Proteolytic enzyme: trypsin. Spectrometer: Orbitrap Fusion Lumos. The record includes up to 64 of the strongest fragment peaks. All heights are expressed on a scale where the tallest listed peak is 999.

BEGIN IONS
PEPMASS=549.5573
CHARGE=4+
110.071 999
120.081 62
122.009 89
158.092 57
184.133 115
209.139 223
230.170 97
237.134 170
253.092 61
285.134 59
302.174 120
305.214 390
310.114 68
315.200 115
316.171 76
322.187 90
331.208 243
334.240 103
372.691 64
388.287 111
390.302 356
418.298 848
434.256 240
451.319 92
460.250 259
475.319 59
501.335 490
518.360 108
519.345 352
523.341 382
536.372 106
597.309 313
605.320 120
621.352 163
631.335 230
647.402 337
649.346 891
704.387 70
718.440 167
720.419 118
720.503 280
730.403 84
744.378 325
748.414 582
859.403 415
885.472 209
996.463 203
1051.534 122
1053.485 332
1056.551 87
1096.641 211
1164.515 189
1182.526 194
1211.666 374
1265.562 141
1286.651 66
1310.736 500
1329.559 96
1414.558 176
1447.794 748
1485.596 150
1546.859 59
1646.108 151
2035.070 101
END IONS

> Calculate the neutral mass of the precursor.
Multiplying (m/z − 1.00728) by 4 gives a neutral mass of 2194.200 Da.

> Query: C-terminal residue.
Arginine (R)

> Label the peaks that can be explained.
mz,ion
110.071,imm H
649.346,b3+
1447.794,y9+
748.414,b4+
1310.736,y8+
305.214,tag ion
1211.666,y7+
720.503,y3+
434.256,b1+
631.335,b3-H2O+
1096.641,y6+
885.472,b5+
621.352,a3+
720.419,a4+
730.403,b4-H2O+
120.081,imm F
1546.859,y10+
158.092,y1-NH3+

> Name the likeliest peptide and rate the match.
(+304.21)-ENTVHVDNFDK(+304.21)LR
Reliability: near certain, 99%

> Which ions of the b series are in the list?
b1, b3, b4 and b5.

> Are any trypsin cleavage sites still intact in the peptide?
Missed cleavage count: 1; located after K11.

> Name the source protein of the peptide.
Collagen alpha-5(VI) chain (Col6a5, A6H584), residues 1001 to 1013.